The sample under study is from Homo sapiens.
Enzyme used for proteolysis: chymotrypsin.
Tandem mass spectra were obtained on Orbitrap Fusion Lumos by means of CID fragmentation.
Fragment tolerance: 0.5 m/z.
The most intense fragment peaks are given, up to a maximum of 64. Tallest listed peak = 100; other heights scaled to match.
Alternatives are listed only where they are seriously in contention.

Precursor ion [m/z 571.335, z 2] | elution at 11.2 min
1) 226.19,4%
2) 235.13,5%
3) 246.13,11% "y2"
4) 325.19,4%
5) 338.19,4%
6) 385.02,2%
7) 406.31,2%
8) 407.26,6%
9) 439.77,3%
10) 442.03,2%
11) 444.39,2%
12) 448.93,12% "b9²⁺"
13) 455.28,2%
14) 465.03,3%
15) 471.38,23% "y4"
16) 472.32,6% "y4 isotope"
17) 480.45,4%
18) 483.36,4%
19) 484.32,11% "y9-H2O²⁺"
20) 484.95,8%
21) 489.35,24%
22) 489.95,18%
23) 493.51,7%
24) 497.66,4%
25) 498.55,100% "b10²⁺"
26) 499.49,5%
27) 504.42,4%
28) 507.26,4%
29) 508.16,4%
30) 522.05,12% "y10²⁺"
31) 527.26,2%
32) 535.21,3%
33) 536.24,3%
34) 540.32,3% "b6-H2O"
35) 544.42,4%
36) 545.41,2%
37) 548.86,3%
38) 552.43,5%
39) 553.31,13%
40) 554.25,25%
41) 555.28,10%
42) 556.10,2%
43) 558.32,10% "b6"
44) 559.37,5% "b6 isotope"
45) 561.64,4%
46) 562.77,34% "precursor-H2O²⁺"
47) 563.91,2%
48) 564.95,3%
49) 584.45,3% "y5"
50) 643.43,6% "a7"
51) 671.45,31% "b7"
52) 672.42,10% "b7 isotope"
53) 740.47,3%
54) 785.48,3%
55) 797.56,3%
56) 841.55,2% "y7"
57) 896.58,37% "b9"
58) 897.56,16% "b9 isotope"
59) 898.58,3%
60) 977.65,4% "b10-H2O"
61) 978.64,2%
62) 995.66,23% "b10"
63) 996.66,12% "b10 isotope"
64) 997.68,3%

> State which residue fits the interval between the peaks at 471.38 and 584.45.
The two peaks differ by 113.07; this matches leucine or isoleucine (L/I), residue mass 113.08.

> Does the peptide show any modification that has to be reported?
The answer is no.

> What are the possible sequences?
VGGSTRIPKVQ
Estimated confidence: very strong, 99%

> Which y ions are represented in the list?
y2, y4, y5, y7 and y10.

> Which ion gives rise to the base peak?
Ion b10²⁺ is the peak at m/z 498.55: the first 10 residues (VGGSTRIPKV), charge 2+.

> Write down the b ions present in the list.
b6, b7, b9 and b10.

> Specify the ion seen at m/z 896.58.
The peak at m/z 896.58 is assigned to b9, which represents the first 9 residues (VGGSTRIPK), charge 1+.